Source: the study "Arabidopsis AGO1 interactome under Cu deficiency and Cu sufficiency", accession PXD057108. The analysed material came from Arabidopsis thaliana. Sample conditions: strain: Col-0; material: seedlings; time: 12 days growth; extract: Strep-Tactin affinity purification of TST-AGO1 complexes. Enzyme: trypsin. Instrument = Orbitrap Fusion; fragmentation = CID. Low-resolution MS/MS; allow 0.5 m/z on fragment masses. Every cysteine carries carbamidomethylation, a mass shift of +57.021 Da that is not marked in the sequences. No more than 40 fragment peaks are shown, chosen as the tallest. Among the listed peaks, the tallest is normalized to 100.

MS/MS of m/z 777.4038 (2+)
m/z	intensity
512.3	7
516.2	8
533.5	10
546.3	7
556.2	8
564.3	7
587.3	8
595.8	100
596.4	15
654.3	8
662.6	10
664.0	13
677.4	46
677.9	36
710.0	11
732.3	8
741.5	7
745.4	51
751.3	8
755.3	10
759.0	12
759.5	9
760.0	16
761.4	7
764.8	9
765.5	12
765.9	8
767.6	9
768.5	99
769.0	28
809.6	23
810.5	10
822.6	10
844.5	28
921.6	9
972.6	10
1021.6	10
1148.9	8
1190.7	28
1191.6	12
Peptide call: SIFSFKVPDQNSGK
Confidence: 90%
Modifications: none
Elemental formula: C70H108N18O22
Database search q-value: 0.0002
Peak assignments:
512.3	7	n/a
516.2	8	y5-NH3
533.5	10	y5
546.3	7	n/a
556.2	8	n/a
564.3	7	b5-H2O
587.3	8	n/a
595.8	100	n/a
596.4	15	n/a
654.3	8	n/a
662.6	10	n/a
664.0	13	n/a
677.4	46	y12++
677.9	36	n/a
710.0	11	n/a
732.3	8	n/a
741.5	7	n/a
745.4	51	y7
751.3	8	n/a
755.3	10	n/a
759.0	12	n/a
759.5	9	n/a
760.0	16	n/a
761.4	7	n/a
764.8	9	n/a
765.5	12	n/a
765.9	8	n/a
767.6	9	n/a
768.5	99	precursor-H2O++
769.0	28	n/a
809.6	23	b7
810.5	10	b7 isotope
822.6	10	n/a
844.5	28	y8
921.6	9	n/a
972.6	10	y9
1021.6	10	b9
1148.9	8	n/a
1190.7	28	n/a
1191.6	12	n/a